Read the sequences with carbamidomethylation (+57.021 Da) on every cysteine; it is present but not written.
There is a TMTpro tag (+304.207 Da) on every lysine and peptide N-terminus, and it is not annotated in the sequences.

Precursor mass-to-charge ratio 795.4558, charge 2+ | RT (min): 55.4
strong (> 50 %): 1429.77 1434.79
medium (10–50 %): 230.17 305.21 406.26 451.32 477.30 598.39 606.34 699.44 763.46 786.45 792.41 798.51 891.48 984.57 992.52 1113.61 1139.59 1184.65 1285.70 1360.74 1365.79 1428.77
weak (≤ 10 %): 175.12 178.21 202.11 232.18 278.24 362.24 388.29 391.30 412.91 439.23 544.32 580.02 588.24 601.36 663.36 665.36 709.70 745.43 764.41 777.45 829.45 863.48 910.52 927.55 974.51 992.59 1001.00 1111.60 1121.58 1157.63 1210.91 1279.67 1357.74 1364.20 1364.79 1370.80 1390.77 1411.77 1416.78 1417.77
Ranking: {"TAEGEVTFK": 0.99}
Modified residues: only the fixed ones; Formula: C59[13C]14H118N12[15N]4O22; Calculated mass: 1588.8958 Da; Explained intensity: 46%; Backbone bonds with an ion: 8 of 8; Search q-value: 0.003; Protein: Endoplasmin (Hsp90b1, P08113); Location: 376-384; Organism: Mus musculus; Measured neutral mass: 1588.897 Da; Peptide ends: one end was not made by the enzyme; Residues whose order the peaks leave open: none
Marked peaks:
  451.32 y1
  598.39 y2
  699.44 y3
  798.51 y4
  927.55 y5
  984.57 y6
  1113.61 y7
  1184.65 y8
  406.26 b1
  477.30 b2
  606.34 b3
  663.36 b4
  792.41 b5
  891.48 b6
  992.52 b7
  1139.59 b8
  910.52 y5-NH3
  974.51 b7-H2O
  1121.58 b8-H2O
  764.41 a5
  863.48 a6
  1111.60 a8
  786.45 prec-H2O^2+
  305.21 cleaved tag

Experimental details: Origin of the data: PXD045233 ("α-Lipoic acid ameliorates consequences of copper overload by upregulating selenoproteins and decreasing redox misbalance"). Source organism: Mus musculus. The study tests whether alpha-lipoic acid (LA) mitigates copper overload in mouse 3T3-L1 preadipocytes lacking the copper transporter Atp7a, comparing it with the copper chelator bathocuproinedisulfonate (BCS). Wild type and Atp7a knockout cells were treated with or without LA or BCS for 10 days, and their proteomes were compared by TMT-labelled and DIA proteomics. Sample details: strain: 3T3-L1; material: preadipocytes; method: TMTpro labelling, no fractionation. Enzyme used for proteolysis: trypsin. The spectra were recorded with HCD fragmentation.